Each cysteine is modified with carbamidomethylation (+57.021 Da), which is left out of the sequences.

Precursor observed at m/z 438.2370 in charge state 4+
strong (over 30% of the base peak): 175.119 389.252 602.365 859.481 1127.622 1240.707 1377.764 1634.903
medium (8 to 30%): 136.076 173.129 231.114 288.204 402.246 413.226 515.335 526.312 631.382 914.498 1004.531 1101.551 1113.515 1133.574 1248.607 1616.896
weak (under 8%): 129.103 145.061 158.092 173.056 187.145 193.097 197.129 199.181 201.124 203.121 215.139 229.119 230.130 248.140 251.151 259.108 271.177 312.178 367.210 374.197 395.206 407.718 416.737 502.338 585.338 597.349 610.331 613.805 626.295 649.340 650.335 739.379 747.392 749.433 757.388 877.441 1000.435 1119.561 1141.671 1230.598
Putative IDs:
1) N[+0.9840]GSIHLGRPADEITLR, 0.95
Chemical formula: C74H124N24O25
Calculated mass: 1748.9169 Da
Share of listed intensity explained: 60%
Protein match: Rrf2 family transcriptional regulator (HWQ14_11295, A0A7H8UEK1)
Residues: 62-77
Organism: Enterobacter cloacae
Residues whose order the peaks leave open: S3-I4, G7-R8, P9-A10
Annotated peaks:
175.119,y1
288.204,y2
389.252,y3
502.338,y4
631.382,y5
914.498,y8
1127.622,y10
1240.707,y11
1377.764,y12
1634.903,y15
173.056,b2
1004.531,b10
1119.561,b11
1248.607,b12
158.092,y1-NH3
271.177,y2-NH3
1616.896,y15-H2O
1101.551,b11-H2O
1230.598,b12-H2O
145.061,a2
173.129,int. SI-CO
187.145,int. IT-CO
197.129,int. IT-H2O
201.124,int. SI
215.139,int. IT
251.151,int. IH
395.206,int. GSIH

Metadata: Sample origin: Enterobacter cloacae. Experimental condition: strain: ATCC 23355; material: cell lysate; extract: streptavidin enrichment of click-labelled proteins. The sample was digested using trypsin. Data were collected on Q Exactive Plus. Charge deconvolution was applied to those fragments whose charge was readable.